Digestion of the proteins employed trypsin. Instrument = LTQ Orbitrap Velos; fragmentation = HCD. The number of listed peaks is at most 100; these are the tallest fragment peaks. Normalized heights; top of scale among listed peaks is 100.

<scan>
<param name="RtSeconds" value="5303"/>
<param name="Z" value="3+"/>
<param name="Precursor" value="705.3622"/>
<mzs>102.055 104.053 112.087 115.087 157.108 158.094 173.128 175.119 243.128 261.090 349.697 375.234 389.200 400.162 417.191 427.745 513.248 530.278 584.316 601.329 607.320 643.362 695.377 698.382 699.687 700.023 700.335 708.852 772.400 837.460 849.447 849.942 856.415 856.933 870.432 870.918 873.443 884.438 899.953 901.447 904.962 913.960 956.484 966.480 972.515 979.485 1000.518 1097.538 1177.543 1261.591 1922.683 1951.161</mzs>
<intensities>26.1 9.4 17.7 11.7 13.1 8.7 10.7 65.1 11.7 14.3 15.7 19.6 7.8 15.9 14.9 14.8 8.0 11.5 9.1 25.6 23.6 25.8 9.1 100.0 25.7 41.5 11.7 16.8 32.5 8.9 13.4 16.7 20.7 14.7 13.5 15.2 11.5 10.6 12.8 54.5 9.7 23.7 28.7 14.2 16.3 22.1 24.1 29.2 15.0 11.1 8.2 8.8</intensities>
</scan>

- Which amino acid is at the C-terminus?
  Arginine, i.e. R.

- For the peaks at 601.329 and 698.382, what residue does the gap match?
  A difference of 97.053 is observed; it matches proline (P), residue mass 97.053.

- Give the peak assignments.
  175.119 -> y1, 375.234 -> y3, 601.329 -> y5, 698.382 -> y6, 349.697 -> y6(2+), 427.745 -> y7(2+), 607.320 -> y10(2+), 849.447 -> y14(2+), 979.485 -> y16(2+), 417.191 -> b3, 530.278 -> b4, 643.362 -> b5, 772.400 -> b6, 901.447 -> b7, 1000.518 -> b8, 708.852 -> b11(2+), 870.432 -> b14(2+), 157.108 -> y1-H2O, 158.094 -> y1-NH3, 837.460 -> y7-NH3, 1097.538 -> y9-NH3, 904.962 -> y15-H2O(2+), 400.162 -> b3-NH3, 513.248 -> b4-NH3, 700.335 -> b11-NH3(2+), 389.200 -> a3, 873.443 -> a7, 972.515 -> a8, 699.687 -> p-NH3(3+), 261.090 -> internal ME, 102.055 -> immonium E, 104.053 -> immonium M, 112.087 -> immonium R-NH3, 700.023 -> p-NH3(3+) M+1, 849.942 -> y14(2+) M+1

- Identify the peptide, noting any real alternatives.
  1) RMELLEEVMERPPESIR (prob. 99%)

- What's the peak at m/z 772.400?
  m/z 772.400 = b6; the first 6 residues (RMELLE), charge 1+.

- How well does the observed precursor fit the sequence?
  Error in ppm: -0.6 (calculated m/z 705.3626).

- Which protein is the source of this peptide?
  Transcriptional regulator (FQA18_17945, A0A558FYM5), residues 75 to 91 (not unique: other genes encoding it, 1).

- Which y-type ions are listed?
  y1, y3, y5, y6, y7, y10, y14 and y16.